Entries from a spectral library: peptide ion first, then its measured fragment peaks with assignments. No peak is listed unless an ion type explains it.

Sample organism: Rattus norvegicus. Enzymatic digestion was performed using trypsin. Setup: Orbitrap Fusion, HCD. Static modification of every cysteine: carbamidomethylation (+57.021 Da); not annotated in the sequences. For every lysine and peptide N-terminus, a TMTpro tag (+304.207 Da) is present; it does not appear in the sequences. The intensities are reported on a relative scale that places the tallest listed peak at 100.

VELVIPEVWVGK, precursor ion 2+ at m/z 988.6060
159.0915 [4] "imm. W"
199.1075 [2] "PE-CO internal"
227.1024 [12] "PE internal"
243.1336 [2] "EL internal"
258.1598 [1] "VW-CO internal"
286.1547 [2] "VW internal"
305.2141 [19] "intact tag"
326.1707 [17] "PEV internal"
340.1862 [2] "IPE internal"
342.2019 [5] "ELV internal"
376.2875 [19] "a1"
404.2824 [39] "b1"
439.2545 [2] "VIPE internal"
451.3194 [22] "y1"
505.3301 [4] "a2"
508.3408 [59] "y2"
512.2498 [8] "PEVW internal"
533.3248 [50] "b2"
607.4092 [28] "y3"
611.3181 [5] "PEVWV internal"
618.4139 [10] "a3"
646.4088 [72] "b3"
717.4821 [12] "a4"
745.4770 [100] "b4"
793.4881 [24] "y4"
830.5659 [5] "a5"
858.5609 [62] "b5"
892.5571 [8] "y5"
1021.5991 [1] "y6"
1084.6554 [5] "b7"
1100.6418 [1] "y7-H2O"
1118.6512 [43] "y7"
1183.7249 [3] "b8"
1231.7356 [7] "y8"
1330.8057 [1] "y9"
ID confidence: confident